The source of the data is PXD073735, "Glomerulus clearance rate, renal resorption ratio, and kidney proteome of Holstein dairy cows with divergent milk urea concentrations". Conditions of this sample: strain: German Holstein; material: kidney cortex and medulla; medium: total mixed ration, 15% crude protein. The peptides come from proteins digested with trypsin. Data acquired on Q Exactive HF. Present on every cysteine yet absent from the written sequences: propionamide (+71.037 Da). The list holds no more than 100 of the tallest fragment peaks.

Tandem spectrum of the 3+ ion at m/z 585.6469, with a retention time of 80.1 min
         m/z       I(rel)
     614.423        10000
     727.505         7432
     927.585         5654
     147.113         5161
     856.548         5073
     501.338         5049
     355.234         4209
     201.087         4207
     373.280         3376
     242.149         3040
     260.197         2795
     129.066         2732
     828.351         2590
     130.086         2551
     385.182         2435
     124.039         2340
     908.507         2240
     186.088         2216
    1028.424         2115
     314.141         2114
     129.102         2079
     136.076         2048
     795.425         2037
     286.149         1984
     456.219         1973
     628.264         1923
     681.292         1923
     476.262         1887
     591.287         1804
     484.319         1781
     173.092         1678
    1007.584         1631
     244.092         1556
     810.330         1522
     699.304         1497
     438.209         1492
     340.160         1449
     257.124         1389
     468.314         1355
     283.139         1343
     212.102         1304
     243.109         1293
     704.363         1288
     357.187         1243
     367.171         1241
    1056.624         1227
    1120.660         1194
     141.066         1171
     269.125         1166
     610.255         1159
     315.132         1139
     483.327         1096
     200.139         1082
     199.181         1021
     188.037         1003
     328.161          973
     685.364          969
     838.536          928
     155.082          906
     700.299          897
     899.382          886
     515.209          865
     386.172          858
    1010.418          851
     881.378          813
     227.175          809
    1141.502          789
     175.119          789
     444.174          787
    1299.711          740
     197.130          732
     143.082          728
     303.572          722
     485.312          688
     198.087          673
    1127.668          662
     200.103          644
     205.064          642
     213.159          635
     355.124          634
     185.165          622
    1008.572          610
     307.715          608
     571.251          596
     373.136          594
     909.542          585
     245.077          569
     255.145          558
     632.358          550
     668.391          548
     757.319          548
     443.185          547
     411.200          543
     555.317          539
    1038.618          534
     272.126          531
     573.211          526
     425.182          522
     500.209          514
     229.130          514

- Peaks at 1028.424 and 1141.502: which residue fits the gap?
  The gap amounts to 113.078; the matching residue is leucine or isoleucine (L/I) at residue mass 113.084.

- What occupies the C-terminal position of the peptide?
  Lysine [K].

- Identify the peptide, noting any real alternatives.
  GAGGAAAGDAEAEIIQLLK, probability 0.99

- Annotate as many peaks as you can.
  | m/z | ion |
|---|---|
| 614.423 | y5+ |
| 727.505 | y6+ |
| 927.585 | y8+ |
| 147.113 | y1+ |
| 856.548 | y7+ |
| 501.338 | y4+ |
| 355.234 | internal IIQ |
| 201.087 | internal AE |
| 373.280 | y3+ |
| 242.149 | internal IQ |
| 260.197 | y2+ |
| 129.066 | b2+ |
| 828.351 | b11+ |
| 130.086 | y1-NH3+ |
| 385.182 | b6+ |
| 186.088 | b3+ |
| 1028.424 | b13+ |
| 129.102 | y1-H2O+ |
| 456.219 | b7+ |
| 628.264 | b9+ |
| 681.292 | b10-H2O+ |
| 173.092 | internal AE-CO |
| 244.092 | internal AGD |
| 810.330 | b11-H2O+ |
| 699.304 | b10+ |
| 438.209 | b7-H2O+ |
| 257.124 | internal AGGA |
| 468.314 | internal IIQL |
| 243.109 | b4+ |
| 357.187 | a6+ |
| 367.171 | b6-H2O+ |
| 1056.624 | y9+ |
| 610.255 | b9-H2O+ |
| 315.132 | internal AAGD |
| 483.327 | y4-H2O+ |
| 199.181 | internal II-CO |
| 838.536 | y7-H2O+ |
| 899.382 | b12+ |
| 1010.418 | b13-H2O+ |
| 881.378 | b12-H2O+ |
| 227.175 | internal II |
| 1141.502 | b14+ |
| 1299.711 | y12+ |
| 143.082 | internal AA |
| 1127.668 | y10+ |
| 200.103 | internal GAA |
| 307.715 | y5++ |
| 373.136 | internal GDAE |
| 1038.618 | y9-H2O+ |
| 272.126 | internal AEA |
Probable second peptide in the scan: GM[Oxidation]GGAFVLVLYDEIKK/3 at m/z 585.98, with b2+ 205.064, y5+ 632.358, y6+ 795.425, y7+ 908.507, y9+ 1120.660